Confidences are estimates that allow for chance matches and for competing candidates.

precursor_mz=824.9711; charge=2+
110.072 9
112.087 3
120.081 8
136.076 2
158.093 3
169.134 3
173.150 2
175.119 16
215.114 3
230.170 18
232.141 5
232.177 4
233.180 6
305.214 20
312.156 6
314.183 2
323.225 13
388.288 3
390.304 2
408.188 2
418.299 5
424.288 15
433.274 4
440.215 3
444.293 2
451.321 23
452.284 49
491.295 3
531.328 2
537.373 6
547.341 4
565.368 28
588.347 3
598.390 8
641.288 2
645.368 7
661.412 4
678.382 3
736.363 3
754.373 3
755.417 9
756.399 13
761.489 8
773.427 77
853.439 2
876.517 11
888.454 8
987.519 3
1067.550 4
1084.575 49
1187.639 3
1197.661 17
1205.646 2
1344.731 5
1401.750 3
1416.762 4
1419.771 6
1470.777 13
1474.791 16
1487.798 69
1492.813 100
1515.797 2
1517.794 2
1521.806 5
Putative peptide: (+304.21)-FLPVDQGGSLVGR, firm, 99%
Modifications: a TMTpro tag on the N-terminus | Chemical formula: C68[13C]7H122N18[15N]2O21 | Theoretical neutral mass: 1647.9269 Da | Error: +0.5 ppm | Bonds covered: 11 of 12 | Source protein: Desmoglein-2 (DSG2, Q14126) | Location: 672-684 | Neutral mass: 1647.928 Da | Cleavage: one end was not made by the enzyme
Fragment assignments:
110.072 9 unassigned
112.087 3 imm(R-17)
120.081 8 imm(F)
136.076 2 unassigned
158.093 3 y(1)-17
169.134 3 unassigned
173.150 2 unassigned
175.119 16 y(1)
215.114 3 y(2)-17
230.170 18 unassigned
232.141 5 y(2)
232.177 4 unassigned
233.180 6 unassigned
305.214 20 whole tag
312.156 6 int PVD
314.183 2 y(3)-17
323.225 13 unassigned
388.288 3 unassigned
390.304 2 unassigned
408.188 2 unassigned
418.299 5 unassigned
424.288 15 a(1)
433.274 4 unassigned
440.215 3 int PVDQ
444.293 2 y(4)
451.321 23 unassigned
452.284 49 b(1)
491.295 3 unassigned
531.328 2 y(5)
537.373 6 a(2)
547.341 4 unassigned
565.368 28 b(2)
588.347 3 y(6)
598.390 8 unassigned
641.288 2 unassigned
645.368 7 y(7)
661.412 4 unassigned
678.382 3 unassigned
736.363 3 unassigned
754.373 3 unassigned
755.417 9 y(8)-18
756.399 13 y(8)-17
761.489 8 b(4)
773.427 77 y(8)
853.439 2 unassigned
876.517 11 b(5)
888.454 8 y(9)
987.519 3 y(10)
1067.550 4 y(11)-17
1084.575 49 y(11)
1187.639 3 b(9)-18
1197.661 17 y(12)
1205.646 2 b(9)
1344.731 5 unassigned
1401.750 3 unassigned
1416.762 4 unassigned
1419.771 6 unassigned
1470.777 13 unassigned
1474.791 16 unassigned
1487.798 69 unassigned
1492.813 100 unassigned
1515.797 2 unassigned
1517.794 2 unassigned
1521.806 5 unassigned

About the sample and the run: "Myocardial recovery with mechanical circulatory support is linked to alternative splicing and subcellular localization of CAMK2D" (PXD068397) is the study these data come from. Sample origin: Homo sapiens. The sample was digested using trypsin. The data come from Q Exactive HF-X. The software merged each recognised isotope cluster into one peak at charge 1.